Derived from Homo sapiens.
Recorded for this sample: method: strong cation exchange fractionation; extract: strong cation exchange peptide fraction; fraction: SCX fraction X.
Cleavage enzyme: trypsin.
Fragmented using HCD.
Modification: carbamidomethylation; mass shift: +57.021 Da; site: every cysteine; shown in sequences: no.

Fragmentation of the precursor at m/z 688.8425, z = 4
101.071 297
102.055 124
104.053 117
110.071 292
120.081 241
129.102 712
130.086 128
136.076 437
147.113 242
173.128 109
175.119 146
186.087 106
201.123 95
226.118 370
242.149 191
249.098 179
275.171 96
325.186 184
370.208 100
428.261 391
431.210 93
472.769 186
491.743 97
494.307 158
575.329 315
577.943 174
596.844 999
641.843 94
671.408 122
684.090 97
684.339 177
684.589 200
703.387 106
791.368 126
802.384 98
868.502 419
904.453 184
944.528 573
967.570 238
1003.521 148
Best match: QHDQLEAQKLEYHQVIQQMEQK via the M+1 peak
Confidence: toss-up
Observed mass: 2751.341 Da (M+1 peak)
Fragment assignments:
147.113  y1
275.171  y2
791.368  y6
904.453  y7
1003.521  y8
129.102  y1-18
130.086  y1-17
249.098  b2-17
802.384  b13-17(2+)
101.071  a1
684.090  prec-18(4+)
684.339  prec-17(4+)
370.208  internal IQQ
102.055  imm. E
104.053  imm. M
110.071  imm. H
136.076  imm. Y
684.589  prec-17(4+) M+1